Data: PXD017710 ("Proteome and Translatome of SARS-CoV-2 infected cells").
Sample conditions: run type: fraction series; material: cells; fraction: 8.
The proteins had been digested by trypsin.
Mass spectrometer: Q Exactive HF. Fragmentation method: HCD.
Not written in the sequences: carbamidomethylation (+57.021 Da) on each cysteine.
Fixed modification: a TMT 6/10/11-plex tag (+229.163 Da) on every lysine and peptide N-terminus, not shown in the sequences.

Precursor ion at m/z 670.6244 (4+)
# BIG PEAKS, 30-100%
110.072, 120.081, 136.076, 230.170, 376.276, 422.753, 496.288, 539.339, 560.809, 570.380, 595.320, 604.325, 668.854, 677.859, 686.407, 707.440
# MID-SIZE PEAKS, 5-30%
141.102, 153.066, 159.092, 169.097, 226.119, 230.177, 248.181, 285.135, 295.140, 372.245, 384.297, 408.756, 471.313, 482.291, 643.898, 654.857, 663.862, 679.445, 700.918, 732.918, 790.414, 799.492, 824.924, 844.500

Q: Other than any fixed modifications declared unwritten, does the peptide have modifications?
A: No, none to report.

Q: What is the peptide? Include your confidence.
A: AAVVHHFESFPAGSTLIFYK
Confidence in the match: high

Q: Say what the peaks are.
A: 539.339 is y2, 686.407 is y3, 376.276 is y1, 668.854 is b10-H2O++, 110.072 is H immonium, 707.440 is b5, 595.320 is b9-H2O++, 230.170 is tag ion, 560.809 is b8++, 570.380 is b4, 120.081 is F immonium, 422.753 is b6++, 136.076 is Y immonium, 604.325 is b9++, 677.859 is b10++, 496.288 is b7++, 799.492 is y4, 471.313 is b3, 226.119 is int PAG, 169.097 is int PA, 141.102 is int PA-CO, 824.924 is b14-H2O++, 844.500 is b6, 372.245 is b2, 679.445 is a5, 790.414 is b13++, 285.135 is int HF

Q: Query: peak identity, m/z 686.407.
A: mz=686.407; ion=y3; description=the last 3 residues (FYK), charge 1+

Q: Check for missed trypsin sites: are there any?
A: Zero missed sites.